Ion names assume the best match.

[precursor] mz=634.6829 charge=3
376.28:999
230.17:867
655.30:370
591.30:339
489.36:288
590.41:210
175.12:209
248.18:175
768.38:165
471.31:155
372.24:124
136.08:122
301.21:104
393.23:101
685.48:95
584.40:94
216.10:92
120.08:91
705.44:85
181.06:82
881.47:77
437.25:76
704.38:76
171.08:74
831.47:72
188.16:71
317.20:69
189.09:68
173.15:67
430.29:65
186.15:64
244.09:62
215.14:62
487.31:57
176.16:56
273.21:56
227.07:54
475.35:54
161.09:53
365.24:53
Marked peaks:
- 376.28: y1+
- 489.36: y2+
- 590.41: y3+
- 705.44: y4+
- 393.23: b1+
- 655.30: b3+
- 768.38: b4+
- 881.47: b5+
- 591.30: b3-CH4SO+
- 704.38: b4-CH4SO+
- 365.24: a1+
- 161.09: int(TS-CO)
- 171.08: int(TS-H2O)
- 189.09: int(TS)
- 215.14: int(IT)
- 216.10: int(SQ)
- 244.09: int(QD)
- 136.08: immonium Y
- 230.17: intact tag
Match: (+229.16)-YM(+15.99)DLITSQDTLK(+229.16)
Confidence: 99%
Chemical formula: C78[13C]8H142N16[15N]2O27S
Monoisotopic mass: 1901.0222 Da
Precursor error: +2.5 ppm
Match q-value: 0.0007
Residues the ladder does not order: M2-D3, T6-Q8

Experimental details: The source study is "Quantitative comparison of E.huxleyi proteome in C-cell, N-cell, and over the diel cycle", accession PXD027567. Organism of origin: Emiliania huxleyi. Cells sonicated in SDS buffer, FASP/on-filter tryptic digest, TMT labelling, C18 desalting; nanoLC (EASY-nLC 1000, C18, 4 h gradient) on Q Exactive HF. Peptides were produced with trypsin as the protease. The instrument in this experiment was Q Exactive HF; ions were fragmented by HCD.